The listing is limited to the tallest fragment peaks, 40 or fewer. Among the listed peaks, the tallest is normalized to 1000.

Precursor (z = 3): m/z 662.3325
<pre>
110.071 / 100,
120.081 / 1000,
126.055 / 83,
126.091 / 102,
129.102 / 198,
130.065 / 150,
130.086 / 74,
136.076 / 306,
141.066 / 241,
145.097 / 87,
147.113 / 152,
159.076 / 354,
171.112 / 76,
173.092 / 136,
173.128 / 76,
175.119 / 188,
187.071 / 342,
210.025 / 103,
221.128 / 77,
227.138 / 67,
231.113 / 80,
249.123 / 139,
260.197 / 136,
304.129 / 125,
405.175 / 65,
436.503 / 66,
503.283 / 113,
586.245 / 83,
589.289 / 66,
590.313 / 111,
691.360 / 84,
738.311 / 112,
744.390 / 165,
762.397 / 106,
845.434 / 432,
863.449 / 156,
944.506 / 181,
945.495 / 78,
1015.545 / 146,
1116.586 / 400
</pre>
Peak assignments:
| m/z | ion |
|---|---|
| 147.113 | y1 |
| 260.197 | y2 |
| 503.283 | y4 |
| 590.313 | y5 |
| 691.360 | y6 |
| 762.397 | y7 |
| 845.434 | y8 |
| 944.506 | y9 |
| 1015.545 | y10 |
| 1116.586 | y11 |
| 187.071 | b2 |
| 129.102 | y1-H2O |
| 130.086 | y1-NH3 |
| 744.390 | y7-H2O |
| 738.311 | b7-H2O |
| 159.076 | a2 |
| 145.097 | int(TA-CO) |
| 171.112 | int(AV) |
| 173.092 | int(TA) |
| 221.128 | int(FT-CO) |
| 231.113 | int(FT-H2O) |
| 249.123 | int(FT) |
| 120.081 | F immonium |
| 136.076 | Y immonium |
Peptide: GEFTGTYITAVT(-h2o)ATSNEIK
Confidence: probable, 85%
Modified residues: dehydration on T12
Chemical formula: C88H137N21O31
Mass error: -1.6 ppm
Intensity explained: 74%
Bond coverage: 11 of 18
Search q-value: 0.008
Order not fixed by the main ion series: G1-E2, F3-I8, N16-E17

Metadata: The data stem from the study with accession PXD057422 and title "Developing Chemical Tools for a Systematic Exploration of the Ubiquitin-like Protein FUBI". Material from Homo sapiens was analysed. The sample: strain: HEK293T; material: cell lysate pulldown; extract: neutravidin affinity pulldown. Digestion was done with trypsin. MS instrument: Orbitrap Exploris 480. The software merged each recognised isotope cluster into one peak at charge 1.